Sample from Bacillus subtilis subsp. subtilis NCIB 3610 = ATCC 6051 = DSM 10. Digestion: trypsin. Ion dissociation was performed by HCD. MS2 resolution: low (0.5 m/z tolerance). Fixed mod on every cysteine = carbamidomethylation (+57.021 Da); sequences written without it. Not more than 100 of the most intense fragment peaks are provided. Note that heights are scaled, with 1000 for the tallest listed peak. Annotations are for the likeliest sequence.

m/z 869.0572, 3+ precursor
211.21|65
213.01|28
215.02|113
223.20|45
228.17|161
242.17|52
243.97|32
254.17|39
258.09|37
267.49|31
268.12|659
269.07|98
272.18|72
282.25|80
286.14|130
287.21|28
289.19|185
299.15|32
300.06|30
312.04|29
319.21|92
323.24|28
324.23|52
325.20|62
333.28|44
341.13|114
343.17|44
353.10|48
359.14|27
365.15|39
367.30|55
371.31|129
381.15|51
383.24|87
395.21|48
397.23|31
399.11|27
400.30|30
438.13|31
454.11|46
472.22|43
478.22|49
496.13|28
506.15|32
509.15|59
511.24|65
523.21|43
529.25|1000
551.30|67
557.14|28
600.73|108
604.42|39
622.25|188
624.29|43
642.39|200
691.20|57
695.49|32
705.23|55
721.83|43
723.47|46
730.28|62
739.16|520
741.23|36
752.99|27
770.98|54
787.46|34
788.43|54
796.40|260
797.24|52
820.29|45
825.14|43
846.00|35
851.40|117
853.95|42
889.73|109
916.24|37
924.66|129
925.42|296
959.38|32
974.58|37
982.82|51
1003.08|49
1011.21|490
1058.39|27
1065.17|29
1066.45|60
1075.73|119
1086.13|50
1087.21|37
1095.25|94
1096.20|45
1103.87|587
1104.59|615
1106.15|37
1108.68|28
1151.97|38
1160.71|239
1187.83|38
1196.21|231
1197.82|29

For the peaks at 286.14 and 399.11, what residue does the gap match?
They sit 112.97 apart, and that matches leucine or isoleucine (L/I) (residue mass 113.08).

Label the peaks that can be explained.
[(268.12, "b(3)-H2O"), (1103.87, "y(19)++"), (739.16, "y(11)++"), (1011.21, "y(17)++"), (796.40, "y(12)++"), (1160.71, "y(20)++"), (1196.21, "y(21)++"), (642.39, "b(7)"), (289.19, "y(2)"), (286.14, "b(3)"), (924.66, "y(15)++"), (371.31, "a(4)"), (1075.73, "y(18)++"), (215.02, "b(2)"), (889.73, "y(14)++"), (600.73, "y(9)++"), (691.20, "y(5)"), (820.29, "y(6)"), (604.42, "y(4)"), (399.11, "b(4)")]

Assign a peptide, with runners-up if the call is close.
LTAIGEGDAADDFESHRESWENR 99%

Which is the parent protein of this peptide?
Bifunctional cytochrome P450/NADPH--P450 reductase 2 (cypB, O08336), residues 601 to 623.

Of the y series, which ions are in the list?
y2, y4, y5, y6, y9, y11, y12, y14, y15, y17, y18, y19, y20 and y21.

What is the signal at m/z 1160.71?
The ion y(20)++ accounts for m/z 1160.71: the last 20 residues (IGEGDAADDFESHRESWENR), charge 2+.

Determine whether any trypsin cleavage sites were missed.
The peptide has 1, after R17.